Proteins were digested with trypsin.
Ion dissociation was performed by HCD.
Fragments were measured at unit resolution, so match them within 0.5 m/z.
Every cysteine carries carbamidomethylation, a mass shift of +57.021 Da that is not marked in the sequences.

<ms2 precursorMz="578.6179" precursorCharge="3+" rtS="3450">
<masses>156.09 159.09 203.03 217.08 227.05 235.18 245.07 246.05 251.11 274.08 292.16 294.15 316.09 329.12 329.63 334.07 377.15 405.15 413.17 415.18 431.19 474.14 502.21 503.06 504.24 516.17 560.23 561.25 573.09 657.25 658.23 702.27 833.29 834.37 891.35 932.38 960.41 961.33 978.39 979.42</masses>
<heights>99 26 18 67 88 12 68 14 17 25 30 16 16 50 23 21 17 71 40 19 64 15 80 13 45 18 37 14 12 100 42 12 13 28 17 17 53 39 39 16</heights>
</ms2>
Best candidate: GPHLVQSDGSVPFWAH
Match confidence: 99%
Monoisotopic mass: 1732.8322 Da | Error: -0.2 ppm | Intensity explained: 64% | Cleavages seen: 11 of 15 | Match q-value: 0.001 | Precursor neutral mass: 1732.832 Da | Cleavage: one end was not made by the enzyme | Order not fixed by the main ion series: G1-H3, Q6-D8
Peaks accounted for: 156.09 [y1], 159.09 [imm(W)], 203.03 [b4²⁺], 227.05 [y2], 274.08 [b3-H2O], 292.16 [b3], 329.12 [y5²⁺], 377.15 [a4], 405.15 [b4], 413.17 [y3], 504.24 [b5], 560.23 [y4], 561.25 [y4 isotope], 657.25 [y5], 658.23 [y5 isotope], 702.27 [b7-NH3], 834.37 [b8], 891.35 [b9], 960.41 [b10-H2O], 961.33 [b10-H2O isotope], 978.39 [b10], 979.42 [b10 isotope]